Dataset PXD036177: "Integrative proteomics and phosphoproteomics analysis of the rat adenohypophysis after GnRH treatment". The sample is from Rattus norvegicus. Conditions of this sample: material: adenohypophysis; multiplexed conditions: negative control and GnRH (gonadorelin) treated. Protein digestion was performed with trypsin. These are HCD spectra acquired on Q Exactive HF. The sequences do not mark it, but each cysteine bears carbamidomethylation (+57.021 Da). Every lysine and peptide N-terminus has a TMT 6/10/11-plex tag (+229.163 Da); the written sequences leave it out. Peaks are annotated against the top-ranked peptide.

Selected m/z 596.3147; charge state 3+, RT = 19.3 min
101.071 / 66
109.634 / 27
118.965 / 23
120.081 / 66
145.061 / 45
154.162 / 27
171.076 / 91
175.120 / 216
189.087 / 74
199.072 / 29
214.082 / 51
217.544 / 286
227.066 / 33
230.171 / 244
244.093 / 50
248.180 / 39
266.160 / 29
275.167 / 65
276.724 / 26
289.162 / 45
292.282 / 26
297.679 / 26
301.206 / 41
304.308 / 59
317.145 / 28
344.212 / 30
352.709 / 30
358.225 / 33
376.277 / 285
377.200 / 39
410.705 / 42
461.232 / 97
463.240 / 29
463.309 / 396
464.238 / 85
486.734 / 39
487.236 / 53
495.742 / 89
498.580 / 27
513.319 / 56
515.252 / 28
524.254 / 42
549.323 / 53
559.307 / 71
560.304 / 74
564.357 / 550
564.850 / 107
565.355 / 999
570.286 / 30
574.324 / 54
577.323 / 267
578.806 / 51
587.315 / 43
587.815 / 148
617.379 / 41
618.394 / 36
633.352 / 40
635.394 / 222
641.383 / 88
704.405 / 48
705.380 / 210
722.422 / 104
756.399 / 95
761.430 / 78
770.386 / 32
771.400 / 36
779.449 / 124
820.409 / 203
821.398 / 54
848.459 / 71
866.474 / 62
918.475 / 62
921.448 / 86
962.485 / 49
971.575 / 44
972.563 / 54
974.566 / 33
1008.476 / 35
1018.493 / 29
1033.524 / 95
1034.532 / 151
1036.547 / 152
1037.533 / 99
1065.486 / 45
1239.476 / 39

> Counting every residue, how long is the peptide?
A total of 13 residues.

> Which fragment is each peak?
376.28,y1
463.31,y2
564.36,y3
635.39,y4
722.42,y5
779.45,y6
866.47,y7
464.24,b2
577.32,b3
705.38,b4
820.41,b5
921.45,b6
1008.48,b7
617.38,y4-H2O
352.71,y5-H2O^2+
761.43,y6-H2O
848.46,y7-H2O
559.31,b3-H2O
641.38,b4-CH4SO
549.32,a3
317.15,int GSAT
101.07,immonium Q
230.17,tag ion

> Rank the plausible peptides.
M[Oxidation]SLQDTSGSATSK
Assignment confidence: very high
Also possible: none